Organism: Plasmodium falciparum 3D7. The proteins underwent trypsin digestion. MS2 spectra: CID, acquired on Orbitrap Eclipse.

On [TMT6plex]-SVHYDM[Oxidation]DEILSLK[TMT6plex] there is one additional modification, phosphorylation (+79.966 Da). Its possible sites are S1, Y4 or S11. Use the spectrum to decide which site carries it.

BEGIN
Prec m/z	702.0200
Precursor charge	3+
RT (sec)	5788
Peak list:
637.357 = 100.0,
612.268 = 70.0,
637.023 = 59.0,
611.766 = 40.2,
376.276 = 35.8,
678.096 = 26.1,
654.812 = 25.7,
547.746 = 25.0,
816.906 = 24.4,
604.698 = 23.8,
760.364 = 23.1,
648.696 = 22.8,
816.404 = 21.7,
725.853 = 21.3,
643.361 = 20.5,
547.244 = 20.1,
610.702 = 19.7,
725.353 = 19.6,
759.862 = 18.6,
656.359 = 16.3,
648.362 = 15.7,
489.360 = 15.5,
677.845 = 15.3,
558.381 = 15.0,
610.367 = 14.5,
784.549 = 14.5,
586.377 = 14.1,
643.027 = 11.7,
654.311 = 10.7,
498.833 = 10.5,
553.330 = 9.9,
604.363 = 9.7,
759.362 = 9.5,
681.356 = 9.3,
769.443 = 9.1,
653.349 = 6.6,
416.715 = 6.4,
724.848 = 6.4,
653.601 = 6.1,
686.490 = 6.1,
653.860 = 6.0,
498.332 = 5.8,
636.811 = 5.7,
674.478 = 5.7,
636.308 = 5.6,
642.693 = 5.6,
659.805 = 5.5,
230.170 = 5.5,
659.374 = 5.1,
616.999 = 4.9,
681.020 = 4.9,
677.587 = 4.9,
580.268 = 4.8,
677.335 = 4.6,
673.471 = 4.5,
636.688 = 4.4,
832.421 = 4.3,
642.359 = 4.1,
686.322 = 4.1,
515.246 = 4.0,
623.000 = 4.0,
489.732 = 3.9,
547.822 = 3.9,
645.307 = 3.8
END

So it is S11: [TMT6plex]-SVHYDM[Oxidation]DEILS[Phospho]LK[TMT6plex]. b7^2 at 547.244, b8^2 at 611.766 and y3 at 656.359: consistent with S11, not with Y4. Checked against b7^2 at 547.244, b8^2 at 611.766 and y3 at 656.359: S11 fits, no fit for S1.

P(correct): 99%
Peak annotations: 230.170 tag ion, 376.276 y1, 489.360 y2, 489.732 b6^2, 547.244 b7^2, 547.746 b7^2 iso1, 553.330 b3, 558.381 y3-H3PO4, 611.766 b8^2, 656.359 y3, 686.322 y9-NH3^2, 724.848 b10^2, 759.362 b11-H3PO4^2, 769.443 y4, 784.549 y5-H3PO4